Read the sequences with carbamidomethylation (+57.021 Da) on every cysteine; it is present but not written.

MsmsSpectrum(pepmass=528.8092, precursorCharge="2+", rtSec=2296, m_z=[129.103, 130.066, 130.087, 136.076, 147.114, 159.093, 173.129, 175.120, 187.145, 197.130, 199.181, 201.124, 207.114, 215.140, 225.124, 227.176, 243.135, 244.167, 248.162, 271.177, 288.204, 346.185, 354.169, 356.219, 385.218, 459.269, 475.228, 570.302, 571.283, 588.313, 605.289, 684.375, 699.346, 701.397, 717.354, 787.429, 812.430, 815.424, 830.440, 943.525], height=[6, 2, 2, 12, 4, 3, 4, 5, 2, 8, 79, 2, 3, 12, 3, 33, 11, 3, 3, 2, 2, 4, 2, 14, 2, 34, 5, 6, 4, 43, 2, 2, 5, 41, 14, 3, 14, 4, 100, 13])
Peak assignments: 288.204: y2 +RL | 459.269: y4 +GN | 588.313: y5 +E | 701.397: y6 +I | 830.440: y7 +E | 943.525: y8 +I | 227.176: b2 +II | 356.219: b3 +E | 271.177: y2-NH3 | 385.218: y3-NH3 | 570.302: y5-H2O | 571.283: y5-NH3 | 684.375: y6-NH3 | 812.430: y7-H2O | 199.181: a2 | 215.140: internal IE-CO | 225.124: internal IE-H2O | 243.135: internal IE
Candidate sequences:
  IIEIEGNRL - 0.99
Elemental formula: C46H81N13O15 | Calculated monoisotopic mass: 1055.5975 Da | Precursor mass error: +6.0 ppm | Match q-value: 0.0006 | Species: Homo sapiens | Precursor neutral mass: 1055.604 Da | Peptide ends: one end was not made by the enzyme

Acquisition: The sample originates from Homo sapiens. The sample: material: lens fiber cells; extract: urea-insoluble fraction; lens region: outer nucleus. The proteins had been digested by trypsin. Recorded with HCD fragmentation (instrument: Q Exactive).